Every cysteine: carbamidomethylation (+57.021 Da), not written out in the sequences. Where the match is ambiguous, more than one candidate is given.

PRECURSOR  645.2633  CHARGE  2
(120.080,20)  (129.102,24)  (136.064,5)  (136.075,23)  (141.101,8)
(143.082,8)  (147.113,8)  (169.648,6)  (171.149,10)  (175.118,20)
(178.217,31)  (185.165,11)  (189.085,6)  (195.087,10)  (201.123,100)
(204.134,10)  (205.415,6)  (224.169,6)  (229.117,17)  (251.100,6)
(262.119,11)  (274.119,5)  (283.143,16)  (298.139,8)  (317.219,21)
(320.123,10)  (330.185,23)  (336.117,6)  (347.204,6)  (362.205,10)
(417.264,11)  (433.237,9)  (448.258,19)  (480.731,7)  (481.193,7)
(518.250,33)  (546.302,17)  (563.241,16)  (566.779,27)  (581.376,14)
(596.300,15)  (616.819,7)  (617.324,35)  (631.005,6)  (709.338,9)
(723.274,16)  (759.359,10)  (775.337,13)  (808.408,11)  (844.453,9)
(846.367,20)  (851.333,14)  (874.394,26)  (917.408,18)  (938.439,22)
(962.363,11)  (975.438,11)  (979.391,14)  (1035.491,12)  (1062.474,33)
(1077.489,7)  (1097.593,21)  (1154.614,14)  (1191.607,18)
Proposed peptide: YFQQCPMCR [confident, 99%]
Formula: C54H80N16O15S3; Calculated monoisotopic mass: 1288.5151 Da; Mass error: -2.4 ppm; Explained intensity: 15%; Bonds covered: 5 of 8; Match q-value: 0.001; Neutral mass: 1288.512 Da
Labelled peaks:
(120.080,20)[F immonium]  (129.102,24)[unknown]  (136.064,5)[unknown]  (136.075,23)[Y immonium]  (141.101,8)[unknown]
(143.082,8)[unknown]  (147.113,8)[unknown]  (169.648,6)[unknown]  (171.149,10)[unknown]  (175.118,20)[y1]
(178.217,31)[unknown]  (185.165,11)[unknown]  (189.085,6)[unknown]  (195.087,10)[unknown]  (201.123,100)[unknown]
(204.134,10)[unknown]  (205.415,6)[unknown]  (224.169,6)[unknown]  (229.117,17)[unknown]  (251.100,6)[unknown]
(262.119,11)[unknown]  (274.119,5)[unknown]  (283.143,16)[a2]  (298.139,8)[unknown]  (317.219,21)[unknown]
(320.123,10)[unknown]  (330.185,23)[unknown]  (336.117,6)[unknown]  (347.204,6)[unknown]  (362.205,10)[unknown]
(417.264,11)[unknown]  (433.237,9)[unknown]  (448.258,19)[unknown]  (480.731,7)[unknown]  (481.193,7)[unknown]
(518.250,33)[unknown]  (546.302,17)[unknown]  (563.241,16)[y4]  (566.779,27)[unknown]  (581.376,14)[unknown]
(596.300,15)[unknown]  (616.819,7)[unknown]  (617.324,35)[unknown]  (631.005,6)[unknown]  (709.338,9)[unknown]
(723.274,16)[y5]  (759.359,10)[unknown]  (775.337,13)[unknown]  (808.408,11)[unknown]  (844.453,9)[unknown]
(846.367,20)[unknown]  (851.333,14)[y6]  (874.394,26)[unknown]  (917.408,18)[unknown]  (938.439,22)[unknown]
(962.363,11)[y7-NH3]  (975.438,11)[unknown]  (979.391,14)[y7]  (1035.491,12)[unknown]  (1062.474,33)[unknown]
(1077.489,7)[unknown]  (1097.593,21)[unknown]  (1154.614,14)[unknown]  (1191.607,18)[unknown]

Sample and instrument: Sample from Homo sapiens. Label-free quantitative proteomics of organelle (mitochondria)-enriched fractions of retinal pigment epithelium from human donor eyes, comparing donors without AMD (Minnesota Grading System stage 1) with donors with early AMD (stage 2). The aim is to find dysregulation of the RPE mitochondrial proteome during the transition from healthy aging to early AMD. Recorded for this sample: material: retinal pigment epithelium, organelle-enriched fraction; clinical group: no AMD (Minnesota Grading System stage 1). The digest was prepared with trypsin. MS used: Orbitrap Fusion Lumos.